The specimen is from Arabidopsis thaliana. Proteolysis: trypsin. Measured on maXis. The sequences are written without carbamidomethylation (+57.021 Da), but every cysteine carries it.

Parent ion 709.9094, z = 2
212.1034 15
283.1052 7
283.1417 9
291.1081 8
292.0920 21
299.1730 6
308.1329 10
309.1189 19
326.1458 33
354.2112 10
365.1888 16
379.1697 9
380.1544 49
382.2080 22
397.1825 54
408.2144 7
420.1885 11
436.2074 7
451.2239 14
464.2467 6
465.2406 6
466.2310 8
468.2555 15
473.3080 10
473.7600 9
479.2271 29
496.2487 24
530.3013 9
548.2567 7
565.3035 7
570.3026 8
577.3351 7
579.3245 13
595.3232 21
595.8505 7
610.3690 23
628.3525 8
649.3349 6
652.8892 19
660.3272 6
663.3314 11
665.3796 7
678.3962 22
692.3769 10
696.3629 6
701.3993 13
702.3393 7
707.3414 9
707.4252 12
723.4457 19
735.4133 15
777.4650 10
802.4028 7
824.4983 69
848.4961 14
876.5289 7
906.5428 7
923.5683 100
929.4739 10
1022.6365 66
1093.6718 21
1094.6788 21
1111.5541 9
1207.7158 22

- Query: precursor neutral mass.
  1417.804 Da, found by subtracting 1.00728 from the m/z and multiplying the difference by 2.

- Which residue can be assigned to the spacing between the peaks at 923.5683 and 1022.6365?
  Taking the difference yields 99.0682, in agreement with valine (V), residue mass 99.0684.

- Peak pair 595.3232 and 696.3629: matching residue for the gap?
  With a residue mass of 101.0477, threonine (T) matches the gap of 101.0397.

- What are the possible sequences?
  NPNAVVTLHNLVK
Posterior probability: 99%
Could also be: none in contention

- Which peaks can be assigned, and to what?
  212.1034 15 b2
283.1052 7 unknown
283.1417 9 internal PNA
291.1081 8 unknown
292.0920 21 unknown
299.1730 6 unknown
308.1329 10 b3-18
309.1189 19 b3-17
326.1458 33 b3
354.2112 10 unknown
365.1888 16 unknown
379.1697 9 b4-18
380.1544 49 b4-17
382.2080 22 internal PNAV
397.1825 54 b4
408.2144 7 unknown
420.1885 11 unknown
436.2074 7 unknown
451.2239 14 unknown
464.2467 6 unknown
465.2406 6 b9-17^2+
466.2310 8 unknown
468.2555 15 a5
473.3080 10 y4
473.7600 9 b9^2+
479.2271 29 b5-17
496.2487 24 b5
530.3013 9 unknown
548.2567 7 unknown
565.3035 7 unknown
570.3026 8 unknown
577.3351 7 unknown
579.3245 13 unknown
595.3232 21 b6
595.8505 7 y11-17^2+
610.3690 23 y5
628.3525 8 unknown
649.3349 6 unknown
652.8892 19 y12^2+
660.3272 6 unknown
663.3314 11 unknown
665.3796 7 unknown
678.3962 22 unknown
692.3769 10 unknown
696.3629 6 b7
701.3993 13 precursor-17^2+
702.3393 7 unknown
707.3414 9 unknown
707.4252 12 unknown
723.4457 19 y6
735.4133 15 unknown
777.4650 10 unknown
802.4028 7 unknown
824.4983 69 y7
848.4961 14 unknown
876.5289 7 unknown
906.5428 7 y8-17
923.5683 100 y8
929.4739 10 b9-17
1022.6365 66 y9
1093.6718 21 y10
1094.6788 21 y10 13C
1111.5541 9 unknown
1207.7158 22 y11

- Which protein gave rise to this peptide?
  Protein arginine N-methyltransferase 1.5 (PMRT15, Q8GWT4), residues 400 to 412; the same sequence is also encoded elsewhere (other genes: 3).

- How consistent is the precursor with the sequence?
  The computed m/z is 709.9094; the error is therefore +0.1 ppm.

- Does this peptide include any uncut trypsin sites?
  No.

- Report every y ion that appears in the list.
  y4, y5, y6, y7, y8, y9, y10, y11 and y12.